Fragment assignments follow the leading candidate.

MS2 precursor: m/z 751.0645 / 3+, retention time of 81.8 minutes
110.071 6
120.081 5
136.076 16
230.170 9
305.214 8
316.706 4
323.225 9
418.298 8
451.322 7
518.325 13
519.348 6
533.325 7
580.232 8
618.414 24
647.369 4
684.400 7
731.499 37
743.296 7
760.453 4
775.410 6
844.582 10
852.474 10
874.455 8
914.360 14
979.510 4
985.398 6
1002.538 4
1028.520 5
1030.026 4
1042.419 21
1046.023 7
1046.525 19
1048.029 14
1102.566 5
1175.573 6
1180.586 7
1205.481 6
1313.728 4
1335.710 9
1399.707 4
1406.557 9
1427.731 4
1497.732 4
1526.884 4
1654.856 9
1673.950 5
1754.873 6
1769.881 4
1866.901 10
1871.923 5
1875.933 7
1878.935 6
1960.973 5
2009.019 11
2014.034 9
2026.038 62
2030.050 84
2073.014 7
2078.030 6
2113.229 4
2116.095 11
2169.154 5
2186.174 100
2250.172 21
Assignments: {"y1+ +K(tmtpro)": 451.322, "y5+": 852.474, "y7+ +LD(na)": 1102.566, "b1+ +(tmtpro)-L": 418.298, "b2+ +D": 533.325, "b3+ +N": 647.369, "b4+ +L": 760.453, "b9+": 1399.707, "y10-CH4SO+": 1427.731, "y12-CH4SO+": 1654.856, "y13-CH4SO+": 1769.881, "b9-CH4SO+": 1335.710, "intact tag": 305.214}
Assignment: (tmtpro)-LDNLM(ox)LELDGTENK(tmtpro), carrying a sodium ion in place of a proton (+21.982 Da) at an undetermined site
Confidence: tentative
Neutral mass: 2250.172 Da

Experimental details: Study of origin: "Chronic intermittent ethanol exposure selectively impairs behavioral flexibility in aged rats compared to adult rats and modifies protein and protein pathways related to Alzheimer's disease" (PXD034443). The sample comes from Rattus norvegicus. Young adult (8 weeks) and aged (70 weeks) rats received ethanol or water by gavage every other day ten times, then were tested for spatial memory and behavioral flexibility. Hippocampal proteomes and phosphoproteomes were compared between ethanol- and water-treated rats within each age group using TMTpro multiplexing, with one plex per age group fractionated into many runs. Recorded for this sample: material: hippocampus; time: young adult (8 weeks old at start); tmt mix: ethanol gavage and water gavage rats; fraction: 22. Protease used: trypsin. Measured on Q Exactive HF.